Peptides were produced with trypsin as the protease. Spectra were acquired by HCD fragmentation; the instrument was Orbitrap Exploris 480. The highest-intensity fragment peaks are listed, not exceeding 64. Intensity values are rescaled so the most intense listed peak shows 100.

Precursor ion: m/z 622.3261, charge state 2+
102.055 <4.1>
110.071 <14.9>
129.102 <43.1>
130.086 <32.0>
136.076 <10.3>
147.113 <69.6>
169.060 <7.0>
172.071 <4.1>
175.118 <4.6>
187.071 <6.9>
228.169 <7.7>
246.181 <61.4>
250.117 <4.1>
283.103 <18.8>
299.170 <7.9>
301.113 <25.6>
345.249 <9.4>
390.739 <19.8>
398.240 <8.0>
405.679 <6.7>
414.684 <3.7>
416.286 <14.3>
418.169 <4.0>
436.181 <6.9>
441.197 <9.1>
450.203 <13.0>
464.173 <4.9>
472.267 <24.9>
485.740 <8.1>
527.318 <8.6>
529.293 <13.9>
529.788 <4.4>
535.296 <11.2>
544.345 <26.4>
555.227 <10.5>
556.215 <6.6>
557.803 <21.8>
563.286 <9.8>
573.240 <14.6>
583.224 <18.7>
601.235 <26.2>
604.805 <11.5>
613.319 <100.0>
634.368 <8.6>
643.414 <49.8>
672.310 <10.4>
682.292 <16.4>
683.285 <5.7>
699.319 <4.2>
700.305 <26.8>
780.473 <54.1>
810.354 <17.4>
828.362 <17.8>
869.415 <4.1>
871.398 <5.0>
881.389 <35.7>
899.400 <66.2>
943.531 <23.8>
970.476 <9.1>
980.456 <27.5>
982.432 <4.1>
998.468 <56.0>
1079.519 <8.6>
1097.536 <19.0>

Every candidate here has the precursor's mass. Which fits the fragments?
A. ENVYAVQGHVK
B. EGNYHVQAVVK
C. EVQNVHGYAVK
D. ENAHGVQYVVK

Best fit: B

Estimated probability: 99%
Matched peaks:
147.113: y(1)
246.181: y(2)
345.249: y(3)
416.286: y(4)
544.345: y(5)
643.414: y(6)
780.473: y(7)
390.739: y(7)^2
943.531: y(8)
472.267: y(8)^2
529.293: y(9)^2
557.803: y(10)^2
187.071: b(2)
301.113: b(3)
464.173: b(4)
601.235: b(5)
700.305: b(6)
828.362: b(7)
414.684: b(7)^2
899.400: b(8)
450.203: b(8)^2
998.468: b(9)
1097.536: b(10)
129.102: y(1)-H2O
130.086: y(1)-NH3
228.169: y(2)-H2O
527.318: y(5)-NH3
169.060: b(2)-H2O
283.103: b(3)-H2O
583.224: b(5)-H2O
682.292: b(6)-H2O
810.354: b(7)-H2O
405.679: b(7)-H2O^2
881.389: b(8)-H2O
441.197: b(8)-H2O^2
980.456: b(9)-H2O
1079.519: b(10)-H2O
102.055: a(1)
436.181: a(4)
573.240: a(5)
672.310: a(6)
970.476: a(9)
613.319: parent-H2O^2
172.071: int(GN)
299.170: int(VQA)
398.240: int(VQAV)
110.071: imm H
136.076: imm Y